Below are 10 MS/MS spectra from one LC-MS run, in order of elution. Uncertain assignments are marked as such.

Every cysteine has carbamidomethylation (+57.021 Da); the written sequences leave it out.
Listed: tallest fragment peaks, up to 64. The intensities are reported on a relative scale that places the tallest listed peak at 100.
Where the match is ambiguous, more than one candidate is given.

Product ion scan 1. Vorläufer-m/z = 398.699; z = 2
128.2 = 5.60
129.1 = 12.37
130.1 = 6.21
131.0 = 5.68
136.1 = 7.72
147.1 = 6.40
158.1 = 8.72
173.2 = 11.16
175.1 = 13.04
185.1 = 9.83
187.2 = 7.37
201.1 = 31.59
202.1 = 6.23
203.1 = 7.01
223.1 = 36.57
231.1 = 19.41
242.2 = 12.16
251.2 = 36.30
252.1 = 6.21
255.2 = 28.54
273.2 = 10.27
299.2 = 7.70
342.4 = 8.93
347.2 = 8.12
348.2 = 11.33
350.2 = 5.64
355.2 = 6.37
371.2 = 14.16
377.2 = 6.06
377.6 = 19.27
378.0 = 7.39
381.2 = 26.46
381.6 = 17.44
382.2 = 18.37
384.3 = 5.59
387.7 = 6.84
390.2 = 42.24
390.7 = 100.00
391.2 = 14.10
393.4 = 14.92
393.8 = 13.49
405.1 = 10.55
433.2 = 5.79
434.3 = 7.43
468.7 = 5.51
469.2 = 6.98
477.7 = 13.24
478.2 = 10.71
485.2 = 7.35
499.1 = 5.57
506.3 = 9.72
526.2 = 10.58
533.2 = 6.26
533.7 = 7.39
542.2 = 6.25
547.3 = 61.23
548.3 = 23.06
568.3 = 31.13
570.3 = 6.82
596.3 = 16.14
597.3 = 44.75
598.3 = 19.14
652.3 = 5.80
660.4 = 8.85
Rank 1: no reliable match

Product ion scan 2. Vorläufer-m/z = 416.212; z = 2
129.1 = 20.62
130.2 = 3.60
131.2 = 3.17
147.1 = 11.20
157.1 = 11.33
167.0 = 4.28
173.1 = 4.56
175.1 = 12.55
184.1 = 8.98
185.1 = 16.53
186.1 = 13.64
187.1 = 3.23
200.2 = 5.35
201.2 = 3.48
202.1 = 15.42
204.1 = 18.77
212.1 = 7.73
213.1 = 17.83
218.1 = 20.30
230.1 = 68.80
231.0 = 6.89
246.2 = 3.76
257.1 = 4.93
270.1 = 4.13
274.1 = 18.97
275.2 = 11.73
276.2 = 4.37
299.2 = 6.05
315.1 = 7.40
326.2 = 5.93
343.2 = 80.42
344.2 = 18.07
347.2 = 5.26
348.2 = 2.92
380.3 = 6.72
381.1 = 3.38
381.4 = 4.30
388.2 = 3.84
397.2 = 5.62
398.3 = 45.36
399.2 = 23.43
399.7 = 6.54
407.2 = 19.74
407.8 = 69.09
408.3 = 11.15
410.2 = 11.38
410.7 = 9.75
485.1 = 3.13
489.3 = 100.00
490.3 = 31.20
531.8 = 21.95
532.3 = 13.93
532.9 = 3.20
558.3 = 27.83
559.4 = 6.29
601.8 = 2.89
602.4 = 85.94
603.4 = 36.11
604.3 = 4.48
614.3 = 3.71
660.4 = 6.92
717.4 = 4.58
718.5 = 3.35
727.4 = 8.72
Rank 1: NDIAAEAK
How sure: 85%
Bond coverage: 6 of 7
Ion assignments: 147.1: y1 | 218.1: y2 | 347.2: y3 | 489.3: y5 | 602.4: y6 | 717.4: y7 | 230.1: b2 | 343.2: b3 | 614.3: b6 | 129.1: y1-H2O | 200.2: y2-H2O | 212.1: b2-H2O | 213.1: b2-NH3 | 326.2: b3-NH3 | 397.2: b4-NH3 | 202.1: a2 | 407.2: p-H2O(2+) | 490.3: y5+i | 603.4: y6+i

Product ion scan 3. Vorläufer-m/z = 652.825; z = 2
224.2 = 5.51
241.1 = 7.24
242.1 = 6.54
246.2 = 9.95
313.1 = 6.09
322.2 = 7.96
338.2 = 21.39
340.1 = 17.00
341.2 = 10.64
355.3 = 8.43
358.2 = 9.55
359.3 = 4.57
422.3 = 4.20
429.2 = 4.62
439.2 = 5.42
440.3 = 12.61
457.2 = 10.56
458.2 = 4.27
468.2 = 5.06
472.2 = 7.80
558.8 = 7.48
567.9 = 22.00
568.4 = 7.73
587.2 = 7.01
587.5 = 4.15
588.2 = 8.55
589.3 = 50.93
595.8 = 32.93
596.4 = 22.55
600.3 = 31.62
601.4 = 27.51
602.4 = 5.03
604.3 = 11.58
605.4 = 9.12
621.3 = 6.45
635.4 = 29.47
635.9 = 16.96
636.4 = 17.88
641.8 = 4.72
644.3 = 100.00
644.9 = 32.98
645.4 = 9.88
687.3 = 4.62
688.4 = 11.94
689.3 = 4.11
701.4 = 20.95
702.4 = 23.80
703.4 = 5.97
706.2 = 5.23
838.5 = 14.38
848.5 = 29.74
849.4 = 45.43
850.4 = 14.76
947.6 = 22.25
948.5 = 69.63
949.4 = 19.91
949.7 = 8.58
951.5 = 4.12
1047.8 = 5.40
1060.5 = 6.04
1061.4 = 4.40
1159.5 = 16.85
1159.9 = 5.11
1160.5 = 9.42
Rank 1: EGAQSEVNMLVK
How sure: 50%
Ion assignments: 246.2: y2 | 604.3: y5 | 701.4: b7 | 472.2: y4-H2O | 358.2: a4

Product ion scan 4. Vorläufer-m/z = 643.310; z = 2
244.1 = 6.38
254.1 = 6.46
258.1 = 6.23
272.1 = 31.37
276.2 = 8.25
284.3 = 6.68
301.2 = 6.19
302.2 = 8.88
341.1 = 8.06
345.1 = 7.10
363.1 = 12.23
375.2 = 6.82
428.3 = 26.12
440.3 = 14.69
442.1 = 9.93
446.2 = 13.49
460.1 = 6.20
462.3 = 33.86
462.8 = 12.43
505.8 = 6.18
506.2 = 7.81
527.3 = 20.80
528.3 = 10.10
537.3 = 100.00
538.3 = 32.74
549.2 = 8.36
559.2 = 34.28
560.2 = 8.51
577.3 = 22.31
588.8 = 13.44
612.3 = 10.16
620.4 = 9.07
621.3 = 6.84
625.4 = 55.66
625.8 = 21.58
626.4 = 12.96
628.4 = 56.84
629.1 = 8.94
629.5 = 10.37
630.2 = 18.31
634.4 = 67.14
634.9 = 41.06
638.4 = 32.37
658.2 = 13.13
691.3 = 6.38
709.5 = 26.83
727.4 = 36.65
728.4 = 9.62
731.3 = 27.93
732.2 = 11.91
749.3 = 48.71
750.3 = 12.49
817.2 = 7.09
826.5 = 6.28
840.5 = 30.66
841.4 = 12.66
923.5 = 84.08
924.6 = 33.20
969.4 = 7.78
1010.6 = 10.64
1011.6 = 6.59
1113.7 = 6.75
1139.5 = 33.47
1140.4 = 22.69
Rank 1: FKEGDYTAAAGR
How sure: 35%
Ion assignments: 709.5: y7 | 1010.6: y10 | 505.8: y10(2+) | 276.2: b2 | 462.3: b4 | 577.3: b5 | 428.3: y5-NH3 | 691.3: y7-H2O | 258.1: b2-H2O | 559.2: b5-H2O | 549.2: a5 | 634.4: p-H2O(2+) | 1011.6: y10+i

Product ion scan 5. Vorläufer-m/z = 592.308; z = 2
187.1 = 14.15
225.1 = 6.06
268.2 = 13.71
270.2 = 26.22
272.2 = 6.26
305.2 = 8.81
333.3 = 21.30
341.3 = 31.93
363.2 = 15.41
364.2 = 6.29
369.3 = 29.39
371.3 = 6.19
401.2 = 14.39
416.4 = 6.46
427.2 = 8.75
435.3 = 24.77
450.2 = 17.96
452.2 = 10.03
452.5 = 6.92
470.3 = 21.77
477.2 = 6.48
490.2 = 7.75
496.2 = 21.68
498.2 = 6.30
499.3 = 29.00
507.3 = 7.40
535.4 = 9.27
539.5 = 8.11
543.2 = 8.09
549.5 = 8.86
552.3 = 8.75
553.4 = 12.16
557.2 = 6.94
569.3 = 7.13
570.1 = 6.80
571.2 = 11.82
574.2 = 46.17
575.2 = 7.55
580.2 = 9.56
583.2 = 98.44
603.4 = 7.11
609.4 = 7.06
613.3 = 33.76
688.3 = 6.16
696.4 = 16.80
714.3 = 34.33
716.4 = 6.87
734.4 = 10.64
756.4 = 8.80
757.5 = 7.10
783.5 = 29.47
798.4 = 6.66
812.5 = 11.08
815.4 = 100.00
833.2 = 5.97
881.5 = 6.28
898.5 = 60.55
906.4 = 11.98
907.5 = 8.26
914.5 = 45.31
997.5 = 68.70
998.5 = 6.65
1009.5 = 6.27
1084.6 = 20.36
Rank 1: VSVDSSLYSVK
How sure: 95%
Bond coverage: 8 of 10
Ion assignments: 333.3: y3 | 496.2: y4 | 609.4: y5 | 305.2: y5(2+) | 696.4: y6 | 783.5: y7 | 898.5: y8 | 997.5: y9 | 499.3: y9(2+) | 1084.6: y10 | 187.1: b2 | 401.2: b4 | 688.3: b7 | 881.5: y8-NH3 | 490.2: y9-H2O(2+) | 268.2: b3-H2O | 470.3: b5-H2O | 557.2: b6-H2O | 1009.5: a10 | 583.2: p-H2O(2+) | 998.5: y9+i

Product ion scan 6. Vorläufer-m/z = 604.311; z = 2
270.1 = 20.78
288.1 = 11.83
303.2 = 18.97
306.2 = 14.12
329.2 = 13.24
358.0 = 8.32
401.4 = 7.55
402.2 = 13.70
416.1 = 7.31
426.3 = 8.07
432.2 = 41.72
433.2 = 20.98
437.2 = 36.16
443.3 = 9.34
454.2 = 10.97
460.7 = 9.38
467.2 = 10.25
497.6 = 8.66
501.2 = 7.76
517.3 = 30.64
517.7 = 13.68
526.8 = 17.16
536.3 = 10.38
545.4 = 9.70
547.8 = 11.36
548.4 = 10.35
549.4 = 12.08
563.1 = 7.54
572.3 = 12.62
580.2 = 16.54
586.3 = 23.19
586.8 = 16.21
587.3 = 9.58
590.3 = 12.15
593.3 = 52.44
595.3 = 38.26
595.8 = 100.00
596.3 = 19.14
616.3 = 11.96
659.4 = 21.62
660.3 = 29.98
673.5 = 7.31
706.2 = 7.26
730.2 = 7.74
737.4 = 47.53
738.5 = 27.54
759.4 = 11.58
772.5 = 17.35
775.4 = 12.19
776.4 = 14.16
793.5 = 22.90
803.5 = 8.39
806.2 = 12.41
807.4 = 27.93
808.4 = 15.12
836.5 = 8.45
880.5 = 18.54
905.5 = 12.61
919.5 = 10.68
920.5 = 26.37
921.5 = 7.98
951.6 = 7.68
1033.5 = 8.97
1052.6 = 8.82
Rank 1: ISGNVFFNGPR
How sure: 98%
Bond coverage: 7 of 10
Ion assignments: 329.2: y3 | 443.3: y4 | 590.3: y5 | 737.4: y6 | 836.5: y7 | 547.8: y10(2+) | 1033.5: b10 | 426.3: y4-NH3 | 454.2: b5-NH3 | 919.5: b9-NH3 | 595.8: p-H2O(2+) | 738.5: y6+i

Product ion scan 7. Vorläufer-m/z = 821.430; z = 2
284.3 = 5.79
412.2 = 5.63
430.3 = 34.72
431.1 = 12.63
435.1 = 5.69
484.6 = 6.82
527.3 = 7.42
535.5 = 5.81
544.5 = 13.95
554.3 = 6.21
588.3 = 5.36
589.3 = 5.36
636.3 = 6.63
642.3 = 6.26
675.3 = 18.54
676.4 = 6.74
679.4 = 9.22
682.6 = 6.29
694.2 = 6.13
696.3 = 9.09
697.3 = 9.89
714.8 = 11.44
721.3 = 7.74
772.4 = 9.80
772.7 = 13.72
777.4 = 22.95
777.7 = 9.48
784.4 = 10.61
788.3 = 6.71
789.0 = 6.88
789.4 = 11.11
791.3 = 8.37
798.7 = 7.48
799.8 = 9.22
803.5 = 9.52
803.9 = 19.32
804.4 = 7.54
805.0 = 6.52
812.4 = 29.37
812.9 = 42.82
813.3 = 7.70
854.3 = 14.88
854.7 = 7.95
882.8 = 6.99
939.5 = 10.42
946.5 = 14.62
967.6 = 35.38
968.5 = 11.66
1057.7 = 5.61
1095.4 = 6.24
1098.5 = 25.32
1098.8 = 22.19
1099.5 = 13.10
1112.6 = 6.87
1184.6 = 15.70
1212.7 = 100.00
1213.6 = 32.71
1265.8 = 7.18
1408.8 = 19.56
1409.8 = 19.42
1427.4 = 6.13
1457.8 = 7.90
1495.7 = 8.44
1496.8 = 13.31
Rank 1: no confident match

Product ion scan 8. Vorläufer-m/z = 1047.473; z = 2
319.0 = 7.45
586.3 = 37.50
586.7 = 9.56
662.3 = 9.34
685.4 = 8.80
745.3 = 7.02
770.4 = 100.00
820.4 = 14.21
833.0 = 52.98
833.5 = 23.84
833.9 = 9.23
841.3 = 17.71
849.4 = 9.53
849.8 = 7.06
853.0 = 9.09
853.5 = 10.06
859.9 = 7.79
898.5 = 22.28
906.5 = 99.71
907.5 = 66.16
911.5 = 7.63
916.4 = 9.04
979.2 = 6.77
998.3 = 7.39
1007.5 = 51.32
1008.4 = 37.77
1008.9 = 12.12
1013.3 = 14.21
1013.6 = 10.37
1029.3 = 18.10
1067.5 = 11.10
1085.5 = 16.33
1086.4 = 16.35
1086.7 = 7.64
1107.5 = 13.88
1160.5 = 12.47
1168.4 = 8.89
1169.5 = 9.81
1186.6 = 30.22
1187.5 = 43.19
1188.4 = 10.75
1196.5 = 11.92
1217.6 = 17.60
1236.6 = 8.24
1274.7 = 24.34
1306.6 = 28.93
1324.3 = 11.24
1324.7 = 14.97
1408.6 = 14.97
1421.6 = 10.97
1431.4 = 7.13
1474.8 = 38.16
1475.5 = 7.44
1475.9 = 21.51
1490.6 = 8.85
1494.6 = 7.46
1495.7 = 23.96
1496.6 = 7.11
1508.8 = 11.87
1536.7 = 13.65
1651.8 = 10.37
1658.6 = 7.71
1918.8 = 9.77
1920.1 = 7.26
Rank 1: no peptide assigned

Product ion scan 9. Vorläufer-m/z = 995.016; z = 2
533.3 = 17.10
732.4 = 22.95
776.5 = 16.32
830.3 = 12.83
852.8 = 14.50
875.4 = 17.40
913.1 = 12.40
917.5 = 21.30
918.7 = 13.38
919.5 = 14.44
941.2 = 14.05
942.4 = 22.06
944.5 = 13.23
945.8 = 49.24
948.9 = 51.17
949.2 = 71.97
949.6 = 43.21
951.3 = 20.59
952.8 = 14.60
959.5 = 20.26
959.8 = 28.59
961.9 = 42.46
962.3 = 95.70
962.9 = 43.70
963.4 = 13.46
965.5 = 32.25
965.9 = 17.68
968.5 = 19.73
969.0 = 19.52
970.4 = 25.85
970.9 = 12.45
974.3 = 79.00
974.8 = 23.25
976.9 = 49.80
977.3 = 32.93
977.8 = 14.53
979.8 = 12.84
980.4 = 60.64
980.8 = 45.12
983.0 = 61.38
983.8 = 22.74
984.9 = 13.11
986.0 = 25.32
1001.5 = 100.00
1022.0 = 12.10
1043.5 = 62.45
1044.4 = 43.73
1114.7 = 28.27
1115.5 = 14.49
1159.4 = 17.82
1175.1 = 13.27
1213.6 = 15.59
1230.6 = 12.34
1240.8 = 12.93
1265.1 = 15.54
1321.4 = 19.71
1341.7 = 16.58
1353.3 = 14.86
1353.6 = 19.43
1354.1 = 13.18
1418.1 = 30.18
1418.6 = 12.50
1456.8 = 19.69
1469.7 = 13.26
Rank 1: WVYAQQVLPTAAGAPGGFR
How sure: 90%
Bond coverage: 7 of 18
Ion assignments: 533.3: y5 | 732.4: y8 | 1001.5: y11 | 1114.7: y12 | 1213.6: y13 | 1341.7: y14 | 1469.7: y15 | 776.5: b6 | 875.4: b7 | 1456.8: b14 | 986.0: p-H2O(2+) | 1115.5: y12+i

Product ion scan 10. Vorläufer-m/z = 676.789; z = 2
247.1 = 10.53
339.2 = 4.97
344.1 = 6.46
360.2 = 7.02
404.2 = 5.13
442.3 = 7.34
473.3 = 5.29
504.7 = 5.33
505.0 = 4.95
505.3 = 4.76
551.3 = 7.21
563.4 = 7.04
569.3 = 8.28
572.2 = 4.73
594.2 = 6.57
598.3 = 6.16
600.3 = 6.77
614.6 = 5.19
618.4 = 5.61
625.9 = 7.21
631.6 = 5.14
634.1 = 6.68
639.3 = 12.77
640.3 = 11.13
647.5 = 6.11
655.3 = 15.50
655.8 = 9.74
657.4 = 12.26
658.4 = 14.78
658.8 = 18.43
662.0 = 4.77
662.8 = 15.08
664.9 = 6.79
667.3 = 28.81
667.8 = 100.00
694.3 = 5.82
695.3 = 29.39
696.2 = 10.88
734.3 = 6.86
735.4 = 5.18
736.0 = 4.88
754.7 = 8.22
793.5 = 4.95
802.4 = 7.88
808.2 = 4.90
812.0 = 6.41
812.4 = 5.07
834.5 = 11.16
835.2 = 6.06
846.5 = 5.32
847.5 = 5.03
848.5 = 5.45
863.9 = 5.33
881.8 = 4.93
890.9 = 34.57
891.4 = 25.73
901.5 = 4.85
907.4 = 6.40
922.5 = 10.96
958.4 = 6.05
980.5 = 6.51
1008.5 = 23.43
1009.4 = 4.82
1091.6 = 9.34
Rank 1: no peptide assigned

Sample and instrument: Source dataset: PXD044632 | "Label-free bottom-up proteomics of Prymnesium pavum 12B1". The analysed material came from Prymnesium parvum. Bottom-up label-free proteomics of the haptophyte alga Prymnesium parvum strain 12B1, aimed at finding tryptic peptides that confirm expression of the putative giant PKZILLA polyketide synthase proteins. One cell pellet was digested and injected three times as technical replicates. Experimental condition: strain: 12B1; material: lyophilized cell pellet; extract: tryptic peptides (urea/SDS lysate). Proteins were subjected to digestion with trypsin. Fragmentation by CID; spectra measured on Orbitrap Fusion. Fragment masses are of low resolution, good to about 0.5 m/z.